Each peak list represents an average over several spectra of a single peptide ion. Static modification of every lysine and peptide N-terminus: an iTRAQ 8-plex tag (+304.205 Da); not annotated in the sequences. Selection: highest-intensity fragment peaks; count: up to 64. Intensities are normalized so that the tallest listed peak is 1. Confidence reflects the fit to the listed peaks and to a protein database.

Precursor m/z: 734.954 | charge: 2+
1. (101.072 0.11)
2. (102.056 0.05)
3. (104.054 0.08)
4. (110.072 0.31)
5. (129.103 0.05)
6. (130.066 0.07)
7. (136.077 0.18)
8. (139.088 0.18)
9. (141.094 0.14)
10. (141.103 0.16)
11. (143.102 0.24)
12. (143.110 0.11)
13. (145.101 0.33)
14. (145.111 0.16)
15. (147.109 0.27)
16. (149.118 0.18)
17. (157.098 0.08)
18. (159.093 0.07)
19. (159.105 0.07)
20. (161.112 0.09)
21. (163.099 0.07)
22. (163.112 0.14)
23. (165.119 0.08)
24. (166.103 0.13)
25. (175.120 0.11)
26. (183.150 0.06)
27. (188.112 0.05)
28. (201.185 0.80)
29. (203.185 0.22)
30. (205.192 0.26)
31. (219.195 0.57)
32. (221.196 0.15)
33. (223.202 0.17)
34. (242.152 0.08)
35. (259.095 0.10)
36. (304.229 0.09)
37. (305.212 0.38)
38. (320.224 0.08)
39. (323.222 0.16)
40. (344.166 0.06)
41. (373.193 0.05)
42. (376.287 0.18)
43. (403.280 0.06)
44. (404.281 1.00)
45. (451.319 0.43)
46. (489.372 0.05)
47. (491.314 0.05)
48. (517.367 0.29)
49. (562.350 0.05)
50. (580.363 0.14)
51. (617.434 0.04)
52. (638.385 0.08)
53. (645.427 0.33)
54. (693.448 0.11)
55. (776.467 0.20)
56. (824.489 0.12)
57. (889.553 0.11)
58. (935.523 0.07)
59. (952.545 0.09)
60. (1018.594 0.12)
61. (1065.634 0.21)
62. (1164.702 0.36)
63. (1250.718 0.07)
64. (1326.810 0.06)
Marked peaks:
451.319 → y1
580.363 → y2
693.448 → y3
824.489 → y4
952.545 → y5
1065.634 → y6
404.281 → b1
517.367 → b2
645.427 → b3
776.467 → b4
889.553 → b5
1018.594 → b6
562.350 → y2-H2O
935.523 → y5-NH3
376.287 → a1
489.372 → a2
617.434 → a3
373.193 → internal LQM
101.072 → immonium Q
102.056 → immonium E
104.054 → immonium M
305.212 → whole tag
Peptide call: VLQMLEK, probability 99%
Bonds covered: 6 of 6; Protein's organism: Escherichia coli

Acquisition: The sample material stems from Escherichia coli. How were the ions fragmented? By HCD.